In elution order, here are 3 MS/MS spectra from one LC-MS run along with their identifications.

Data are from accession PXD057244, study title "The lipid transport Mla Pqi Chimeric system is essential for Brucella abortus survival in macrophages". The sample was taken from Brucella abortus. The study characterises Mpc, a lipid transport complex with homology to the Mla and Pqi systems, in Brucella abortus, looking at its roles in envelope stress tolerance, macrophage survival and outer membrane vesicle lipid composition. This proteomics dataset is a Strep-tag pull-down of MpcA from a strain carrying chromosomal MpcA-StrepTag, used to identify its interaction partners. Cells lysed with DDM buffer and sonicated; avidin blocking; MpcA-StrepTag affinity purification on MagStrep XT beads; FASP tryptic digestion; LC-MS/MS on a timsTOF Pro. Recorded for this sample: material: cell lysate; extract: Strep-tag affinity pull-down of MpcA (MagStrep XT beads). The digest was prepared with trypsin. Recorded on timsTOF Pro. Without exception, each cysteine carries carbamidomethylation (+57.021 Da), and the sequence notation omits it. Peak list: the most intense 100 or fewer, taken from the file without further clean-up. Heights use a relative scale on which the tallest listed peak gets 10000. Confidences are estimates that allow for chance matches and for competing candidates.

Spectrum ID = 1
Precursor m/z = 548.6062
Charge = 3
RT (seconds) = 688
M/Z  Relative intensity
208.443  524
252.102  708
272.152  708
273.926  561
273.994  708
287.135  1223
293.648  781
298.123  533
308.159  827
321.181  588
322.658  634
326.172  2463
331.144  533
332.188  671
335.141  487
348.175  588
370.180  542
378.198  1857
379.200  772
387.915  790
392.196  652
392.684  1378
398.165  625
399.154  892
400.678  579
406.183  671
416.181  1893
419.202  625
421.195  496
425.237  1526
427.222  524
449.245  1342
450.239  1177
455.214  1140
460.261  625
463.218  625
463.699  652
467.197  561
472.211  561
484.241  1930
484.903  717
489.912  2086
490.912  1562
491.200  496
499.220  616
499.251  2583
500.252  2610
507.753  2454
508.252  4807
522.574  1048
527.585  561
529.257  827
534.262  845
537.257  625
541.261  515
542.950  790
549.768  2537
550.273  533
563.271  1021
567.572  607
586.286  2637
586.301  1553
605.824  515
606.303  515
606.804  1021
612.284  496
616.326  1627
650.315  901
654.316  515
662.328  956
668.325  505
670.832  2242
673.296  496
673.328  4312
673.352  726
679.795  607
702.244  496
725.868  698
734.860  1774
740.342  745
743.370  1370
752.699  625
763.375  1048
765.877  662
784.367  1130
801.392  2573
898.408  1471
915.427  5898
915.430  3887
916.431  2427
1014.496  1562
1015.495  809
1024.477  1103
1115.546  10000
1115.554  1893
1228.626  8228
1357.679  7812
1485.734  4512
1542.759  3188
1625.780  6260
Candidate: TGQELTVNQSHAGSSK
Confidence in the match: 99%
Other contenders: none close
Fragment annotation:
- y3, 321.18
- y4, 378.20
- y5, 449.25
- y6, 586.30
- y6(2+), 293.65
- y7, 673.33
- y8, 801.39
- y9, 915.43
- y10, 1014.50
- y10(2+), 507.75
- y11, 1115.55
- y12, 1228.63
- y13, 1357.68
- y14, 1485.73
- y14(2+), 743.37
- y15, 1542.76
- b3, 287.14
- b4, 416.18
- b5, 529.26
- b13(2+), 662.33
- y8-NH3, 784.37
- y8-H2O(2+), 392.20
- y8-NH3(2+), 392.68
- y9-NH3, 898.41
- y12-H2O(2+), 605.82
- y12-NH3(2+), 606.30
- y13-NH3(2+), 670.83
- y14-NH3(2+), 734.86
- y15-NH3(2+), 763.38
- b4-H2O, 398.17
- b4-NH3, 399.15
- b15-H2O(2+), 740.34
- y4+i, 379.20
- y9+i, 916.43
- y10+i, 1015.50

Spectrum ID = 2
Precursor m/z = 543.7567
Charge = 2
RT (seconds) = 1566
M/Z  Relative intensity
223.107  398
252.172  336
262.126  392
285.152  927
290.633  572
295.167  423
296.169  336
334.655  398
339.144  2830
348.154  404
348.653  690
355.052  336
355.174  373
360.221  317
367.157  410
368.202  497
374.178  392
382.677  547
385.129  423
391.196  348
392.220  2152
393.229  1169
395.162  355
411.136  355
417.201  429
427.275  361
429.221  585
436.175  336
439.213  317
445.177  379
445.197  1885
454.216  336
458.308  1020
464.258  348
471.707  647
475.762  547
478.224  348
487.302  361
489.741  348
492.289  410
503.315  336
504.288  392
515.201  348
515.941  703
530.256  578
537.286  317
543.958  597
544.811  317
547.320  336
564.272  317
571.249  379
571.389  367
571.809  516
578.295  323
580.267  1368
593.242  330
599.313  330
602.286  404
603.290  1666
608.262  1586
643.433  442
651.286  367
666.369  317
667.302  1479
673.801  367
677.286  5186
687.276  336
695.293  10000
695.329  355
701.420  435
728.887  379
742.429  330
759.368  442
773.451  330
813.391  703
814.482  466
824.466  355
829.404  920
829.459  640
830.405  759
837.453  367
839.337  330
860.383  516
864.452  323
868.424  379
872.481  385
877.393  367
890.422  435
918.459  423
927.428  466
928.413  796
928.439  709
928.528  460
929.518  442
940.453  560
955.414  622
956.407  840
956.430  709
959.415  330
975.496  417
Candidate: RQCYSPYL
Confidence in the match: 98%
Other contenders: none close
Fragment annotation:
- y2, 295.17
- y3, 392.22
- b3, 445.20
- b4, 608.26
- b5, 695.29
- b5(2+), 348.15
- b7, 955.41
- b5-H2O, 677.29
- b5-H2O(2+), 339.14
- a3, 417.20
- a4, 580.27
- a5, 667.30
- CYS internal, 411.14

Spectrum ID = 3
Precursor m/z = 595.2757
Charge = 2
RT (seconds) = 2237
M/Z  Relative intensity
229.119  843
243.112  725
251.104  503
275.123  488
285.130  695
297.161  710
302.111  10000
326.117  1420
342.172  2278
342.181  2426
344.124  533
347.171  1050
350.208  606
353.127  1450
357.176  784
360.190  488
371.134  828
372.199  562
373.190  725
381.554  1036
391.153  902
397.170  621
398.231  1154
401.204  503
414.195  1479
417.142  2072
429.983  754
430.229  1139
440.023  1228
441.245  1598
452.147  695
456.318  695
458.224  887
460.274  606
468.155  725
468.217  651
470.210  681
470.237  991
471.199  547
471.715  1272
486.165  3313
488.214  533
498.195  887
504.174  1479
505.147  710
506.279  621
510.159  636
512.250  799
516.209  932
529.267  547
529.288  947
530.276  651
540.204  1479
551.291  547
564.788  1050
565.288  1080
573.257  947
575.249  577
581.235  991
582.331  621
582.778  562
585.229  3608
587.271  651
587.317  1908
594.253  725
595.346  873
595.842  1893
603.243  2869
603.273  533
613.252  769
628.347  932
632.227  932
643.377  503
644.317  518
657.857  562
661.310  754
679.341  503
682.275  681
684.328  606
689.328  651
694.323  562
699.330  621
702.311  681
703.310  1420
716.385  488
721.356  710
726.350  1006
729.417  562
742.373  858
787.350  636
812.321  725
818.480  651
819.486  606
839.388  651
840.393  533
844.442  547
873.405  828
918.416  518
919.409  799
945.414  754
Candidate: DWDSVVGANVQ
Confidence in the match: 99%
Other contenders: none close
Fragment annotation:
- y3, 360.19
- y6, 587.32
- b3, 417.14
- b4, 504.17
- b5, 603.24
- b6, 702.31
- y2-NH3, 229.12
- y3-H2O, 342.18
- y4-NH3, 414.20
- b4-H2O, 486.17
- b5-H2O, 585.23
- a5, 575.25
- GAN internal, 243.11
- DSVV internal, 401.20
- WDSV internal, 488.21